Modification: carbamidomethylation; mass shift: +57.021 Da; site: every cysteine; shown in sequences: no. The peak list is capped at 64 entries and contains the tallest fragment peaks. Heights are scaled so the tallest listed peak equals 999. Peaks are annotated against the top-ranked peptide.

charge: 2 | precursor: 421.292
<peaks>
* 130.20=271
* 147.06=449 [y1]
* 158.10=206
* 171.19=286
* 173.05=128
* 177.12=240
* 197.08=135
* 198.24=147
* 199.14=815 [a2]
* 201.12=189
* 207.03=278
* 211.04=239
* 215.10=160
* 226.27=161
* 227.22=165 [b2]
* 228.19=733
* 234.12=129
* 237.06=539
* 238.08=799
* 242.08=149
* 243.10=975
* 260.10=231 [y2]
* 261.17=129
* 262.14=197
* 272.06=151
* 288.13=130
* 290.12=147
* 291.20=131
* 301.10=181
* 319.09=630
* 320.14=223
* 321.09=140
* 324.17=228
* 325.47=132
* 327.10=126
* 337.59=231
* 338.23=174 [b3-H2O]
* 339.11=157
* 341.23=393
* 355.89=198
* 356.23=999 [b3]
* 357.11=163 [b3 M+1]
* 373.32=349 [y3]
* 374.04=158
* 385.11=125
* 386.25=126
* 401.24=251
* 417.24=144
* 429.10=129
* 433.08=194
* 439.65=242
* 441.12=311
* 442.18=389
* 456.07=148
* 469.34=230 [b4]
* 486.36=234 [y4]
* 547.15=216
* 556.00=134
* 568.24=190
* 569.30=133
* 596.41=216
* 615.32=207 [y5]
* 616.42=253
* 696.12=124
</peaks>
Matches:
  LLEILIK (98%)
Modifications: none; Molecular formula: C41H76N8O10; Calculated mass: 840.5684 Da; Cleavages seen: 5 of 6; Species: Trichodesmium erythraeum; Neutral mass: 840.569 Da

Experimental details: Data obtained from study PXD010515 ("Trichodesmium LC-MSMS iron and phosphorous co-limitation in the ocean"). Material from Trichodesmium erythraeum IMS101 was analysed. Digestion: trypsin. Data were collected on Orbitrap Fusion. Fragment masses are of low resolution, good to about 0.5 m/z.